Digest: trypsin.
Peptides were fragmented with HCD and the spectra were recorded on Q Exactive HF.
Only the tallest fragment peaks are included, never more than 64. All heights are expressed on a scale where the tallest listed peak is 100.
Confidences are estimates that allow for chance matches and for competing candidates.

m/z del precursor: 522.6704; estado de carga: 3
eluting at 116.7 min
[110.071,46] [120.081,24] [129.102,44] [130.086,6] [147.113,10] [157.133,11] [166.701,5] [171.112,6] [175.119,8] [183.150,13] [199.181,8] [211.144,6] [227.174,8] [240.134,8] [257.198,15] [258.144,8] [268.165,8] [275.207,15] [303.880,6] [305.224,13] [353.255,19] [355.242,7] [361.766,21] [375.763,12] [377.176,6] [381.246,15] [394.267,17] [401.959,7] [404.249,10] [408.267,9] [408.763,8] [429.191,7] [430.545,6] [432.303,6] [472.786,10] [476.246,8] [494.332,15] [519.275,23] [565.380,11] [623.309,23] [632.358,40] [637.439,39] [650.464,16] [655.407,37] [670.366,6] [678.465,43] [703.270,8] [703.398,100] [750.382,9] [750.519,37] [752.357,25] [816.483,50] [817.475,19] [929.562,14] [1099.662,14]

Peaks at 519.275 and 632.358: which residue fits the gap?
The step is 113.083; leucine or isoleucine (L/I) has residue mass 113.084 and matches it.

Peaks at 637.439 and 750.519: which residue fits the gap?
A gap of 113.080 fits leucine or isoleucine (L/I), residue mass 113.084.

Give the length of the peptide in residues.
14 residues.

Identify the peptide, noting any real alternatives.
KKPLGLLIALDEKK (0.99)

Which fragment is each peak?
  129.10 b2++
  130.09 y1-NH3+
  147.11 y1+
  171.11 internal-LG
  183.15 internal-PL-CO
  199.18 internal-LL-CO
  211.14 internal-PL
  227.17 internal-LL
  240.13 internal-EK-H2O
  257.20 b2+
  258.14 internal-EK
  268.17 internal-PLG
  275.21 y2+
  375.76 b7++
  381.25 internal-PLGL
  404.25 y3+
  432.30 b8++
  494.33 internal-PLGLL
  519.28 y4+
  632.36 y5+
  637.44 b6+
  655.41 y12++
  703.40 y6+
  750.52 b7+
  816.48 y7+
  929.56 y8+
  1099.66 y10+

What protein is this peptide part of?
Sucrase-isomaltase, intestinal (Mgam, A0A571BF69, Mus musculus), residues 1704 to 1717.

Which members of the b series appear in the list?
b2, b6, b7 and b8.

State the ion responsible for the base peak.
The ion at m/z 703.398 is y6+, corresponding to the last 6 residues (ALDEKK), charge 1+.

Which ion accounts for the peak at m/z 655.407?
m/z 655.407 is y12++: the last 12 residues (PLGLLIALDEKK), charge 2+.